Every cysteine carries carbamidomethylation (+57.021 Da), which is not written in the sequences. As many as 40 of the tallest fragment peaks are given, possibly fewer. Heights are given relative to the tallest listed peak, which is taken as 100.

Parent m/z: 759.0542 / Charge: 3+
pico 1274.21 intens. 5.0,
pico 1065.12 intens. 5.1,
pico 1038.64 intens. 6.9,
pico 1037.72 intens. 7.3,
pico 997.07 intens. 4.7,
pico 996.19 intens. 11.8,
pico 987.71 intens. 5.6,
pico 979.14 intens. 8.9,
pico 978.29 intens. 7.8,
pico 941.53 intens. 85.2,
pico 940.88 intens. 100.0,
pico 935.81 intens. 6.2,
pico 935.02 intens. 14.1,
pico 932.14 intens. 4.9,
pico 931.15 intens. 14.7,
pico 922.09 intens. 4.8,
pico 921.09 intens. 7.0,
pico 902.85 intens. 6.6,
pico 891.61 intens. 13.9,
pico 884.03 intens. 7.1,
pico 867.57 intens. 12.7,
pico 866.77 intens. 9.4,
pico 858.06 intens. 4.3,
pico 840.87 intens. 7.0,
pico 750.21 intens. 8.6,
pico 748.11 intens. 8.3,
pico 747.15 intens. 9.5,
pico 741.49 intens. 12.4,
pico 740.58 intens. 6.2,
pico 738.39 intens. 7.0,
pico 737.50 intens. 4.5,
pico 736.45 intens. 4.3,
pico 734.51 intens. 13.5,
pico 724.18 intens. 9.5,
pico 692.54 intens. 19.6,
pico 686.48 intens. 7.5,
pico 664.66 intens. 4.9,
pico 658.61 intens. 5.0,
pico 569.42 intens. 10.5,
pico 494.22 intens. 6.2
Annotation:
mz,ion
494.22,y4
737.50,y6
569.42,y10++
866.77,y15++
931.15,y16++
987.71,y17++
692.54,y18+++
891.61,b16++
1065.12,b19++
858.06,y15-H2O++
Peptide: AETLKDFFGETGELKDFLSK (prob. 0.99)
Chemical formula: C104H159N23O34; Monoisotopic mass: 2274.1420 Da; Explained intensity: 19%; Bond coverage: 8 of 19; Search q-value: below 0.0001; Measured neutral mass: 2274.141 Da; Order taken from the database: A1-E2, D6-E10, T11-L14, K15-D16, F17-S19

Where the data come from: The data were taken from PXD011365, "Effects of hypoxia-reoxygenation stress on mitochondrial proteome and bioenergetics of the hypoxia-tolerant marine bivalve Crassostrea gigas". organism=Magallana gigas. Conditions of this sample: material: gill mitochondria; extract: phosphoprotein-enriched mitochondrial proteins. Proteins were proteolysed with trypsin. The fragment scans are low resolution (about ±0.5 m/z).